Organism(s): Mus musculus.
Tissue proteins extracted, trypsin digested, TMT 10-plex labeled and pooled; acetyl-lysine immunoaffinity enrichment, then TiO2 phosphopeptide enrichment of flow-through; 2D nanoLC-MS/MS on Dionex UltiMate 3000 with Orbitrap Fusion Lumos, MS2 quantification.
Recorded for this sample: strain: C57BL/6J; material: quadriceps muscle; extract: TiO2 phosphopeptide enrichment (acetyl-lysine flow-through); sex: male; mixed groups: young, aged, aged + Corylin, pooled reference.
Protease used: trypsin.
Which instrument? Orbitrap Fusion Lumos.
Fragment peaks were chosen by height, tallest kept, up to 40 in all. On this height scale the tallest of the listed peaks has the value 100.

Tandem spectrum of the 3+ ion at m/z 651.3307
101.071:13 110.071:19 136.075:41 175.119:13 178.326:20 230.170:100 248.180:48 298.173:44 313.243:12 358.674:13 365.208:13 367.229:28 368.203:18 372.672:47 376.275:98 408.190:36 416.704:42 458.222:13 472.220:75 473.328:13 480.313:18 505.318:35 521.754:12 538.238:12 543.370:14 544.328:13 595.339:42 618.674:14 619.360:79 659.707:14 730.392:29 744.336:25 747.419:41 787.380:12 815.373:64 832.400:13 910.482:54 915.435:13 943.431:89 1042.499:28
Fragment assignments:
m/z 376.275: y1 +K(tmt)
m/z 505.318: y2 +E
m/z 619.360: y3 +N
m/z 747.419: y4 +Q
m/z 910.482: y5 +Y
m/z 367.229: b1 +(tmt)-H
m/z 480.313: b2 +I
m/z 595.339: b3 +D
m/z 298.173: b3^2+
m/z 744.336: b4 +C(mmts)
m/z 372.672: b4^2+
m/z 815.373: b5 +A
m/z 408.190: b5^2+
m/z 943.431: b6 +Q
m/z 472.220: b6^2+
m/z 1042.499: b7 +V
m/z 521.754: b7^2+
m/z 730.392: y4-NH3
m/z 365.208: y4-H2O^2+
m/z 787.380: a5
m/z 915.435: a6
m/z 101.071: imm(Q)
m/z 110.071: imm(H)
m/z 136.075: imm(Y)
m/z 230.170: whole tag
Possible identities: {"(tmt)-HIDC(mmts)AQVYQNEK(tmt)": "99%"}
Molecular formula: C78[13C]8H136N20[15N]2O25S2; Calculated mass: 1950.9697 Da; Precursor error: +0.3 ppm; Matched intensity: 80%; Cleavages seen: 11 of 11; Protein: Aldo-keto reductase family 1 member B1 (Akr1b1, P45376); Residues: 42-53; Species: Mus musculus